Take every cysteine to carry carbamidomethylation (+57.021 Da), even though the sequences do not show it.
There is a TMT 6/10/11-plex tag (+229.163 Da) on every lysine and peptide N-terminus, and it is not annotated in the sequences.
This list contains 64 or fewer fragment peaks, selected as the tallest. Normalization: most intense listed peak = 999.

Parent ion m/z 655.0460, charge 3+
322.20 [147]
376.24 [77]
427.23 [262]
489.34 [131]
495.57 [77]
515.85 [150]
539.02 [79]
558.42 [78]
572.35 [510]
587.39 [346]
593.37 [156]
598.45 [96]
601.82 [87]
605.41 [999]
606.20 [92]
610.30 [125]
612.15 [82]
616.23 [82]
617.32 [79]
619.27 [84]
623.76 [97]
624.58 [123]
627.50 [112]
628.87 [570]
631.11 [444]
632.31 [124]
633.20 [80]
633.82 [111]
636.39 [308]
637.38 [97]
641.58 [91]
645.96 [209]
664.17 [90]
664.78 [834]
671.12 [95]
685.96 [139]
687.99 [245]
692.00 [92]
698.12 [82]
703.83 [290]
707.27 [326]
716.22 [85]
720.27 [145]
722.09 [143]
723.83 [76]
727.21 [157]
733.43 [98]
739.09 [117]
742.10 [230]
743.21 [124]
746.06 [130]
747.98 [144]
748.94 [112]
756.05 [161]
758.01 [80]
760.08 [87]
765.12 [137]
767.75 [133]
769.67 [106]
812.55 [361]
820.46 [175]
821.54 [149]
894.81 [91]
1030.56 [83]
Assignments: 322.20 -> y2 +FR | 636.39 -> y5 +NSL | 707.27 -> y6 +A | 820.46 -> y7 +I | 627.50 -> b4 | 769.67 -> b6 +AA | 1030.56 -> b9 +FGG | 572.35 -> b10 2+ +L | 628.87 -> b11 2+ +I | 664.78 -> b12 2+ +A | 765.12 -> b14 2+ +NS | 812.55 -> b15-H2O 2+ | 637.38 -> y5 isotope
Best hit: IGLNAAFGGLIANSLFR
Conf.: fairly confident
Modified residues: only the fixed ones
Monoisotopic mass: 1962.1254 Da
Precursor error: -4.7 ppm
Cleavages seen: 8 of 16
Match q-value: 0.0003
Residues whose order the peaks leave open: I1-N4, F7-G9, N13-S14, F16-R17

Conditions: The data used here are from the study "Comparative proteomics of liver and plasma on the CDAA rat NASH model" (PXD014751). The sample under study is from Rattus norvegicus. Experimental condition: strain: Han Wistar (RjHan:WI); time: 12 weeks on diet; diet: CDAA and CSAA animals mixed in one TMT plex. Protease used: trypsin. Fragmentation was carried out by CID, with Orbitrap Fusion Lumos as the instrument. Fragments were measured at unit resolution, so match them within 0.5 m/z.